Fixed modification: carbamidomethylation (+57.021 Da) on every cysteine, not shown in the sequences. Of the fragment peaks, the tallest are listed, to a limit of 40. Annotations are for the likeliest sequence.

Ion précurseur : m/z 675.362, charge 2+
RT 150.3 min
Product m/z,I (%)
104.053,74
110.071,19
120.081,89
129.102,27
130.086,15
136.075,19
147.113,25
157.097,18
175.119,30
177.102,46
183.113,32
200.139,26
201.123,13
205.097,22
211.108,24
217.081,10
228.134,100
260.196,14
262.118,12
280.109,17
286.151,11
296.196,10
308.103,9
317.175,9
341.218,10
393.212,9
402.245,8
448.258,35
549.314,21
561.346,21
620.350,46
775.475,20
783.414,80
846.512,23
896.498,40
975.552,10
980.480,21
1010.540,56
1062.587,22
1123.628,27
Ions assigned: y_1 +K = 147.11, y_2 +L = 260.20, y_4 +GM = 448.26, y_5 +L = 561.35, y_7 +TL = 775.48, y_8 +A = 846.51, y_9 +E = 975.55, y_10 +S = 1062.59, b_2 +VG = 157.10, y_1-NH3 = 130.09, a_2 = 129.10, Imm-M = 104.05
Leading candidate: VGMSEATLLGMLK
Probability correct: 99%
Modified residues: none
Elemental formula: C58H104N14O18S2
Matched intensity: 27%
Bond coverage: 9 of 12
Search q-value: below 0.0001
Taxon: Schistosoma mansoni
Measured neutral mass: 1348.709 Da
Residues the ladder does not order: V1-G2, T7-L8, G10-M11
Likely also present: LNLNLYAFVQR (2+), giving y_1 = 175.12, b_2 = 228.13, b_3 = 341.22, y_3 = 402.25, y_4 = 549.31, y_5 = 620.35, y_6 = 783.41, y_7 = 896.50, y_8 = 1010.54, y_9 = 1123.63

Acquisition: Sample organism: Schistosoma mansoni. Sample conditions: material: male head; time: adult, 45 days after mouse infection; sex: male. The peptides result from digestion with trypsin.